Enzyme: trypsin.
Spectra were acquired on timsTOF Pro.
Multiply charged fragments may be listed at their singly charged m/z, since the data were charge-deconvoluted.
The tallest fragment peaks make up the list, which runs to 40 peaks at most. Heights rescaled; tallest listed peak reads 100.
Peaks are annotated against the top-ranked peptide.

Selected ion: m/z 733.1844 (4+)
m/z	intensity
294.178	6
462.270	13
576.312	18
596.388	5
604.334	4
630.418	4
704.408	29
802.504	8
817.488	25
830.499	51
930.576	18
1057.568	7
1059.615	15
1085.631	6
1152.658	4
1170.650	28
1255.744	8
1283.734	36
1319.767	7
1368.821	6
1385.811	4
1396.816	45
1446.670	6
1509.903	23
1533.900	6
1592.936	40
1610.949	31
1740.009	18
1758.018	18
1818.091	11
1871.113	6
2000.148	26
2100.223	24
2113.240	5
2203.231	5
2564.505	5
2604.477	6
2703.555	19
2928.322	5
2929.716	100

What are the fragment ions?
2929.716 prec, 830.499 b7, 1396.816 b12, 1592.936 b14-H2O, 1283.734 b11, 1610.949 b14, 704.408 y6, 1170.650 b10, 2000.148 b17, 817.488 y7, 2100.223 y18, 1509.903 b13, 2703.555 y23, 1758.018 b15, 930.576 y8, 1740.009 b15-H2O, 576.312 y5, 1059.615 y9, 462.270 y4, 802.504 a7, 1255.744 a11, 1319.767 y11, 294.178 y2, 1871.113 b16, 1368.821 a12, 1533.900 y13, 2604.477 y22, 2113.240 b18, 596.388 b5

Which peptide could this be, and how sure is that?
LIVNRPHPWGLLITFIELIKNPAFK
Confidence: 0.99
Close rivals: -